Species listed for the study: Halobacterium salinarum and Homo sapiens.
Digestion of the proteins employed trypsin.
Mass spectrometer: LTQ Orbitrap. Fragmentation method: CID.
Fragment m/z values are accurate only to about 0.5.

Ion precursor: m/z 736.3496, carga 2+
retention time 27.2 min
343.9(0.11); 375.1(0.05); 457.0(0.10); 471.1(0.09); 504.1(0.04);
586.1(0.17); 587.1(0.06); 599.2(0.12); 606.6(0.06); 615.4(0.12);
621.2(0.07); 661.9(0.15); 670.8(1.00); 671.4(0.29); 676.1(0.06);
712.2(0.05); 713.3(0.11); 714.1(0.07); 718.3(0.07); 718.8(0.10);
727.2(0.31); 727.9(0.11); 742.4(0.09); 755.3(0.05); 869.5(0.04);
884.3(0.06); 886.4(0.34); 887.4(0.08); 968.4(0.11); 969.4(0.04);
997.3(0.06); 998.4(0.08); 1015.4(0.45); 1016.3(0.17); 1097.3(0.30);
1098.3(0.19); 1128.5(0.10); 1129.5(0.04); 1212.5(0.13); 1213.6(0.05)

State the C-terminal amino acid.
Leucine or isoleucine (L/I)

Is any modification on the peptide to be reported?
No modification to report.

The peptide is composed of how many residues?
It has 12 residues.

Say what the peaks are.
343.9 (b3) | 375.1 (y3) | 457.0 (b4) | 504.1 (y4) | 586.1 (b5) | 587.1 (b5 13C) | 621.2 (y10++) | 670.8 (b11++) | 712.2 (y6-H2O) | 713.3 (y6-NH3) | 727.2 (parent-H2O++) | 742.4 (b6) | 869.5 (y7-NH3) | 886.4 (y7) | 887.4 (y7 13C) | 968.4 (b8) | 969.4 (b8 13C) | 997.3 (y8-H2O) | 998.4 (y8-NH3) | 1015.4 (y8) | 1016.3 (y8 13C) | 1097.3 (b9) | 1098.3 (b9 13C) | 1128.5 (y9) | 1129.5 (y9 13C) | 1212.5 (b10) | 1213.6 (b10 13C)

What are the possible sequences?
{"DDLIERPEEDQL": 0.99}

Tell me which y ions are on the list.
y3, y4, y7, y8, y9 and y10.

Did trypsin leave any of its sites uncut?
No missed sites.

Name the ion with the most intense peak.
The signal at m/z 670.8 corresponds to b11++, namely the first 11 residues (DDLIERPEEDQ), charge 2+.

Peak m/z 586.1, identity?
m/z 586.1 is b5: the first 5 residues (DDLIE), charge 1+.